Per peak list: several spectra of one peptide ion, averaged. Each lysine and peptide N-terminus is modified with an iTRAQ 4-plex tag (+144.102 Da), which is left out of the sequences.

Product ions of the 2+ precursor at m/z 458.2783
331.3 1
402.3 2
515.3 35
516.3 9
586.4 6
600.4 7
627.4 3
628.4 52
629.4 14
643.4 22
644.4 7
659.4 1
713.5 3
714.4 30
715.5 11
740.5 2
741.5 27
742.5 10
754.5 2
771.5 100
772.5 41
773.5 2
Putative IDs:
1) GAGANILR 99%
Molecular formula: C36[13C]3H70N13[15N]O11; Intensity explained: 58%; Order taken from the database: A4-I6
Peak labels: 628.4 (b6), 515.3 (y4 or b5), 714.4 (y7), 741.5 (b7), 643.4 (y6), 629.4 (b6 M+1), 715.5 (y7 M+1), 742.5 (b7 M+1), 600.4 (a6), 644.4 (y6 M+1), 586.4 (y5), 713.5 (a7)

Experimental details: Organism of origin: Arabidopsis thaliana. Peptides were fragmented with CID. The fragment scans are low resolution (about ±0.5 m/z).